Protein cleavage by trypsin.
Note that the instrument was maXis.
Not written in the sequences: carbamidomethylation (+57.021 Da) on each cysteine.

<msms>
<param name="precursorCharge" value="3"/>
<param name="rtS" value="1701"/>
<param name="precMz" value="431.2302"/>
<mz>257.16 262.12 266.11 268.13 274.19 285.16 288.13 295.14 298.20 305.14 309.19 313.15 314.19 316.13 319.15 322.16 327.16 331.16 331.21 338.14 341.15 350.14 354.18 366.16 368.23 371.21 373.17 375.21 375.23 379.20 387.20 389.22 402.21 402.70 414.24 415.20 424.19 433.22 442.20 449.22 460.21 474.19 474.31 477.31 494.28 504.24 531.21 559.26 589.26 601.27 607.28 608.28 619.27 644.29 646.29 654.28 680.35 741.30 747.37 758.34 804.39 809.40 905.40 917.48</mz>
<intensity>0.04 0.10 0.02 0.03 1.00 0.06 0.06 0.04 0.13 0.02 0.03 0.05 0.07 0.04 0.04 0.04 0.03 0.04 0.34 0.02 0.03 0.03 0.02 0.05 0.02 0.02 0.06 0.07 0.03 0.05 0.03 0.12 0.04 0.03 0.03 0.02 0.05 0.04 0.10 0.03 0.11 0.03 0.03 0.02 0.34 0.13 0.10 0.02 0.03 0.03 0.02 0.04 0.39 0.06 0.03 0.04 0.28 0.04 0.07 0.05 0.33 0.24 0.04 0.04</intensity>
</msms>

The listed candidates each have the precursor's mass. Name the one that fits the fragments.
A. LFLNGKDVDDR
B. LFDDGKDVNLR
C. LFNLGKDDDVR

Answer: C (LFNLGKDDDVR). Matched ions (b and y): 5 for A, 0 for B and 9 for C.

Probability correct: 99%
Assignments: 257.16 y2-NH3, 262.12 int FN, 274.19 y2, 285.16 int NLG, 371.21 y3-H2O, 375.21 b3, 389.22 y3, 402.70 y7^2, 414.24 int LGKD, 474.19 int KDDD, 504.24 y4, 601.27 y5-H2O, 619.27 y5, 747.37 y6, 804.39 y7, 917.48 y8